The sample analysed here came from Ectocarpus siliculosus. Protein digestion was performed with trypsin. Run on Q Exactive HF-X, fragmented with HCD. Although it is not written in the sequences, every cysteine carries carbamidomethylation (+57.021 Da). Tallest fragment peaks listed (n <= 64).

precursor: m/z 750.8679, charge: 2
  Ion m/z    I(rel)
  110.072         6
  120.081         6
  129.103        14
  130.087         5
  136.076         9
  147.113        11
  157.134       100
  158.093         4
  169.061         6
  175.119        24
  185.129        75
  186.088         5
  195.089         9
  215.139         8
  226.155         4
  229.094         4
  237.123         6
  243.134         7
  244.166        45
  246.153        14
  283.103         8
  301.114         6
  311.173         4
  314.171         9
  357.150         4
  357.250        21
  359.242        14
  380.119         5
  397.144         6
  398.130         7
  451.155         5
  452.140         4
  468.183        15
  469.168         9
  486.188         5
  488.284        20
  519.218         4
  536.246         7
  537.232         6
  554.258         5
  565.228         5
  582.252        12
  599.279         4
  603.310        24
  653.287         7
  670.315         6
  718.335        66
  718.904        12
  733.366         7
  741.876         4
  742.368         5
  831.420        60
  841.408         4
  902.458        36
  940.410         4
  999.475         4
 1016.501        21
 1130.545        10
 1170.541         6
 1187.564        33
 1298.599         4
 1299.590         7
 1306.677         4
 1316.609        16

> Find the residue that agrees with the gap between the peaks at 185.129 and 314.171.
The gap equals 129.042 and corresponds to glutamate (E), which has a residue mass of 129.043.

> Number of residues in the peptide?
A total of 14 residues.

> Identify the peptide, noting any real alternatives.
* ALEGNNAIDDELAR, probability 99%

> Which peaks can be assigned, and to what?
175.119 y1
246.153 y2
359.242 y3
488.284 y4
603.310 y5
718.335 y6
831.420 y7
902.458 y8
1016.501 y9
1130.545 y10
1187.564 y11
1316.609 y12
185.129 b2
314.171 b3
599.279 b6
670.315 b7
158.093 y1-NH3
999.475 y9-NH3
1170.541 y11-NH3
1298.599 y12-H2O
1299.590 y12-NH3
582.252 b6-NH3
653.287 b7-NH3
157.134 a2
186.088 int. NA
215.139 int. LE-CO
229.094 int. NN
243.134 int. LE
283.103 int. EGN-H2O
301.114 int. EGN
357.150 int. GNNA